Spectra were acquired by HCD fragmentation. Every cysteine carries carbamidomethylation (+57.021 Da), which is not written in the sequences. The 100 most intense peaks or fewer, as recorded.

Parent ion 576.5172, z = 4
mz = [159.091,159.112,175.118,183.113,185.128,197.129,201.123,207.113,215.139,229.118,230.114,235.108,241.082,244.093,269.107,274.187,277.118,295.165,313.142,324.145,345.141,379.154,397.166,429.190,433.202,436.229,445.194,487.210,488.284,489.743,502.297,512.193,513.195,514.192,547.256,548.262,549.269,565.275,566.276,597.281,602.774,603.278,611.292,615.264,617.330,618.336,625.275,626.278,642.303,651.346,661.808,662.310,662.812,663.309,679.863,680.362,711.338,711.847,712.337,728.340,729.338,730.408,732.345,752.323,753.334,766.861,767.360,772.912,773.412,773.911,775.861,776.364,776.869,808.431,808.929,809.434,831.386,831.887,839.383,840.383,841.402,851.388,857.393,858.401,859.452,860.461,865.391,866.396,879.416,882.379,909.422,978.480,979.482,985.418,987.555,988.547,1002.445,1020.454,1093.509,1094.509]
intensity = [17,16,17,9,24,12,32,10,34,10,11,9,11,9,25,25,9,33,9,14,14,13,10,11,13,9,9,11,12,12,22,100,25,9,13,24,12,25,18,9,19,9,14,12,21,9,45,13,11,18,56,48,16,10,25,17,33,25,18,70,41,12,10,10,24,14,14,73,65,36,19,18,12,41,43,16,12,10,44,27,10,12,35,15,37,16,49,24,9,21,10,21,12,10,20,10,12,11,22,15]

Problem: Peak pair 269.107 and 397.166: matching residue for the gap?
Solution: The step is 128.059; glutamine (Q) has residue mass 128.059 and matches it.

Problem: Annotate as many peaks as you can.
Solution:
- y1, 175.12
- y3, 436.23
- y4, 565.28
- y5, 728.34
- y6, 865.39
- y6 2+, 433.20
- y7, 978.48
- y7 2+, 489.74
- y8, 1093.51
- y8 2+, 547.26
- y9 2+, 611.29
- y10 2+, 661.81
- y11 2+, 711.34
- y12 2+, 775.86
- b2, 269.11
- b3, 397.17
- b4, 512.19
- b5, 625.28
- b5 2+, 313.14
- b6, 753.33
- b7, 882.38
- y9-NH3 2+, 602.77
- y12-H2O 2+, 766.86
- y13-NH3 2+, 831.39
- b3-H2O, 379.15
- a5, 597.28
- int(VT-H2O), 183.11
- int(VT), 201.12
- int(DL), 229.12
- int(TQ), 230.11
- int(QD), 244.09
- int(TQD), 345.14
- b4 iso1, 513.20
- y4 iso1, 566.28
- y9-NH3 2+ iso1, 603.28
- b5 iso1, 626.28
- y10 2+ iso1, 662.31
- y10 2+ iso2, 662.81
- y10 2+ iso3, 663.31
- y5 iso1, 729.34
- y12-H2O 2+ iso1, 767.36
- y12 2+ iso1, 776.36
- y12 2+ iso2, 776.87
- y13-NH3 2+ iso1, 831.89
- y6 iso1, 866.40
- y7 iso1, 979.48
- y8 iso1, 1094.51

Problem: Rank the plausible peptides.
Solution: HMQDLQEVTQDLHYENFR
Reliability: 0.99

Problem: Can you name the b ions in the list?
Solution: b2, b3, b4, b5, b6 and b7.

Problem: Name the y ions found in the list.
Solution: y1, y3, y4, y5, y6, y7, y8, y9, y10, y11 and y12.

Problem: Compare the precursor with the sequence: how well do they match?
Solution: The calculated m/z comes out at 576.5182, for an error of -1.7 ppm.

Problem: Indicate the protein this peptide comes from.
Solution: Septin-2 (SEPTIN2, Q15019), residues 283 to 300.